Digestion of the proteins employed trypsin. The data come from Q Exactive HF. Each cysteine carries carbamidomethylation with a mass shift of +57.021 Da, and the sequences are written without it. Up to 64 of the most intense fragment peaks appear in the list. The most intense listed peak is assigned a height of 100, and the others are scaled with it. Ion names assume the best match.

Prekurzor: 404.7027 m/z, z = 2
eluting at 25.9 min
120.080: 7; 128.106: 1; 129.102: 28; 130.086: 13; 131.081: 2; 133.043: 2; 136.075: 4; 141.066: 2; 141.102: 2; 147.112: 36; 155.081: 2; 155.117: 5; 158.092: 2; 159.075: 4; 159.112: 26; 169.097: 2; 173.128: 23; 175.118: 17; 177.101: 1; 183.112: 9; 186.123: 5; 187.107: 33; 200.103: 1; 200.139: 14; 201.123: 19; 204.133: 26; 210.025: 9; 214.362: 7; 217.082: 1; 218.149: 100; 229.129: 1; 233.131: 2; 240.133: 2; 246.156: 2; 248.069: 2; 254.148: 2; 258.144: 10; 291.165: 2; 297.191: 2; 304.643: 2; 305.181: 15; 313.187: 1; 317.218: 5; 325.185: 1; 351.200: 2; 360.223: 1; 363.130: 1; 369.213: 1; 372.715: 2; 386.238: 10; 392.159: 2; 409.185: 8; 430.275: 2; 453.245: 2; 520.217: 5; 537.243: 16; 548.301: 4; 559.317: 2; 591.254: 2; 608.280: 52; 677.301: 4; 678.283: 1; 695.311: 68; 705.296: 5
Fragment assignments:
y1: 175.118
y2: 246.156
y3: 409.185
y4: 537.243
y5: 608.280
y5++: 304.643
y6: 695.311
b2: 201.123
y1-NH3: 158.092
y2-NH3: 229.129
y3-NH3: 392.159
y4-NH3: 520.217
y5-NH3: 591.254
y6-H2O: 677.301
y6-NH3: 678.283
b2-H2O: 183.112
b3-H2O: 254.148
a2: 173.128
internal-AQM[Dioxidation]: 363.130
Peptide: LSAQM[Dioxidation]AR (prob. 90%)
Mods: dioxidation on M5; Formula: C31H57N11O12S; Monoisotopic mass: 807.3909 Da; Cleavages seen: 6 of 6; Measured neutral mass: 807.391 Da; Order not fixed by the main ion series: none